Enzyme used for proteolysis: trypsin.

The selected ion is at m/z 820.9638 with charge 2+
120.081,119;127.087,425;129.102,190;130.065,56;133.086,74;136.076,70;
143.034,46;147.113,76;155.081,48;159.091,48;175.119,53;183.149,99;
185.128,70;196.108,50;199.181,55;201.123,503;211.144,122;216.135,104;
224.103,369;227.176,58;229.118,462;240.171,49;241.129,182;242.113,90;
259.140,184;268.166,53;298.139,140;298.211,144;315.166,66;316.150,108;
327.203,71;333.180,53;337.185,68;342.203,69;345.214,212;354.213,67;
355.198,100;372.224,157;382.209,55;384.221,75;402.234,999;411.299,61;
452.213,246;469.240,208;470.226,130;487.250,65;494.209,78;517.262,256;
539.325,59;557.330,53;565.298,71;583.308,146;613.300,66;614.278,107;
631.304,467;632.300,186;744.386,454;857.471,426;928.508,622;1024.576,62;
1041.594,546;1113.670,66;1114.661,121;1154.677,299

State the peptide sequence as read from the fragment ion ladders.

A neutral mass of 1639.913 Da follows from the precursor at m/z 820.9638 with charge 2+.

y ladder from the C-terminus, baseline water + proton = 19.018:
y1 147.113: +128.095 = K
y3 345.214: +198.101 = tentatively P + T, order unknown
y4 402.234: +57.020 = G
y5 517.262: +115.028 = D
y6 631.304: +114.042 = N
y7 744.386: +113.082 = L/I
y8 857.471: +113.085 = L/I
y9 928.508: +71.037 = A
y10 1041.594: +113.086 = L/I
y11 1154.677: +113.083 = L/I
Interval from the last y ion to the full peptide (MH+): 486.24 = a stretch that the mass alone does not identify

b series, N-terminal residue first, counted from a proton (1.007):
b2 229.118: +228.111 = tentatively D + L/I, or E + V, or M + P, order unknown
b3 316.150: +87.032 = S
b4 487.250: +171.100 = K(+43.01)

Putting the steps together: [228.111 Da]SK(+43.01)LLALLNDG[198.101 Da]K. This is not a full sequence. Each L may be isoleucine.

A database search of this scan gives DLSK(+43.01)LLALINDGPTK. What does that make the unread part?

228.111 = DL (calculated 228.111)
198.101 = PT (calculated 198.100)
Peptide mass: 1639.914 Da (calculated).

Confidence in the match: fairly confident
Assignments:
| m/z | ion |
|---|---|
| 147.113 | y1+ |
| 345.214 | y3+ |
| 402.234 | y4+ |
| 517.262 | y5+ |
| 631.304 | y6+ |
| 744.386 | y7+ |
| 857.471 | y8+ |
| 928.508 | y9+ |
| 1041.594 | y10+ |
| 1154.677 | y11+ |
| 229.118 | b2+ |
| 316.150 | b3+ |
| 487.250 | b4+ |
| 129.102 | y1-H2O+ |
| 327.203 | y3-H2O+ |
| 384.221 | y4-H2O+ |
| 613.300 | y6-H2O+ |
| 614.278 | y6-NH3+ |
| 1024.576 | y10-NH3+ |
| 298.139 | b3-H2O+ |
| 469.240 | b4-H2O+ |
| 470.226 | b4-NH3+ |
| 583.308 | b5-NH3+ |
| 201.123 | a2+ |
| 127.087 | int GP-CO |
| 155.081 | int GP |
| 185.128 | int LA |
| 199.181 | int LL-CO |
| 227.176 | int LL |
| 241.129 | int SK(+43.01)-H2O |
| 259.140 | int SK(+43.01) |
| 298.211 | int LLA |
| 354.213 | int LSK(+43.01)-H2O |
| 372.224 | int LSK(+43.01) |
| 411.299 | int LLAL |